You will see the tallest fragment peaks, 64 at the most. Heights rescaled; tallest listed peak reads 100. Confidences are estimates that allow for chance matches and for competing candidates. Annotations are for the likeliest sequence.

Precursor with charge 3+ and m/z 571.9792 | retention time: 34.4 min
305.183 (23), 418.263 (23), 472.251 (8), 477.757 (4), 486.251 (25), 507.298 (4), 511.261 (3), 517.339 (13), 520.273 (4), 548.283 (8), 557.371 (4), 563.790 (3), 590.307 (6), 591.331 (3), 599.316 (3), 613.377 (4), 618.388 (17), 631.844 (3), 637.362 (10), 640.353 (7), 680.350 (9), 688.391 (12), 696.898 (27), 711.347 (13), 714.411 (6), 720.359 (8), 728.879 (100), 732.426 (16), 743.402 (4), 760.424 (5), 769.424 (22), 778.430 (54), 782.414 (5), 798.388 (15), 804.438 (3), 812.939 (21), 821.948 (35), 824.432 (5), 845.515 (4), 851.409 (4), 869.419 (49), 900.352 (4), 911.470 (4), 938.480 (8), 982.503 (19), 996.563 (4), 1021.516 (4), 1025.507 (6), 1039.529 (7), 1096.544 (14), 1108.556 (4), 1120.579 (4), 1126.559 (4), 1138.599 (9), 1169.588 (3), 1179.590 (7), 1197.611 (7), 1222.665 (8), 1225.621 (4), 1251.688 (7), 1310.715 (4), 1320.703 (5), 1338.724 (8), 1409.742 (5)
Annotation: 305.183 y3 +SAK; 418.263 y4 +I; 517.339 y5 +V; 618.388 y6 +T; 732.426 y7 +N; 845.515 y8 +L; 640.353 y11 2+ +RYD; 696.898 y12 2+ +L; 778.430 y13 2+ +Y; 821.948 y14 2+ +S; 591.331 b5; 869.419 b7 +YD; 982.503 b8 +L; 1096.544 b9 +N; 1197.611 b10 +T; 1409.742 b12 +VI; 714.411 y7-H2O; 631.844 y11-NH3 2+; 688.391 y12-NH3 2+; 769.424 y13-H2O 2+; 812.939 y14-H2O 2+; 851.409 b7-H2O; 1179.590 b10-H2O; 548.283 LRYD internal
Best match: ASYLRYDLNTVISAK - firm, 99%
Explained intensity: 54%; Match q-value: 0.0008

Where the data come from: Biological source: Arabidopsis thaliana. Conditions of this sample: strain: Col-0; time: 2.5 weeks growth; medium: soil, 16 hour photoperiod. Enzyme used for proteolysis: trypsin. Measured on Q Exactive.